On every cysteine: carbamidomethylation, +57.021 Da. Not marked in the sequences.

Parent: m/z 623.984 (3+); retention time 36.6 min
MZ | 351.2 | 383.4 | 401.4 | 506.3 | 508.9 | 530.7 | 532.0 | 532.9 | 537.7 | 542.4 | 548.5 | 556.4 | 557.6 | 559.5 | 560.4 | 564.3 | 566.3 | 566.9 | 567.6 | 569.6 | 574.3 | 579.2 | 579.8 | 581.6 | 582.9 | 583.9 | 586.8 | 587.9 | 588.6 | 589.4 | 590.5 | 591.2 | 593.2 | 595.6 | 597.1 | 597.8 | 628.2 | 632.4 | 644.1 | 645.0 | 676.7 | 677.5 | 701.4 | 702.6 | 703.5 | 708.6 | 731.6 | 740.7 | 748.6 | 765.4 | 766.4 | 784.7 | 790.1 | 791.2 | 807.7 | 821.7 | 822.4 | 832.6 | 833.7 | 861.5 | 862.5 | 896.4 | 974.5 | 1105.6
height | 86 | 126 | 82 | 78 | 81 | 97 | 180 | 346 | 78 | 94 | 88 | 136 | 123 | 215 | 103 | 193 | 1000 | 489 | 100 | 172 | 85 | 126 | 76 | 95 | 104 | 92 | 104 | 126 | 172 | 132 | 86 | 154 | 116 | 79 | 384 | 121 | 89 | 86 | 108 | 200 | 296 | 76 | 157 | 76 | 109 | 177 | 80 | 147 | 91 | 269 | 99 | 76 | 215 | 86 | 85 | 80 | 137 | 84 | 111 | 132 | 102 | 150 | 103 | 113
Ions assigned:
383.4	y6 2+
569.6	y10 2+
628.2	y5
632.4	b6
676.7	y12 2+
703.5	b13 2+
740.7	y13 2+
765.4	y6
766.4	y6 13C
821.7	y14 2+
861.5	b9
896.4	y7
974.5	b10
1105.6	b11
Match: AGVYKLTGAIMHYGNM(+15.99)K
Probability: 99%
Modifications: oxidation on M16; Molecular formula: C83H132N22O23S2; Explained intensity: 21%; Cleavages seen: 10 of 16; Species: Mus musculus; Neutral mass: 1868.930 Da

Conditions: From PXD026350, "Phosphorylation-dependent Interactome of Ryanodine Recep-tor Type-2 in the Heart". Taxonomy: Mus musculus. Sample details: material: heart ventricle lysate; treatment: IgG isotype control antibody. Digestion protease: trypsin. Mass spectrometer: LTQ Orbitrap Discovery. Fragmentation method: CID. Fragment tolerance: 0.5 m/z.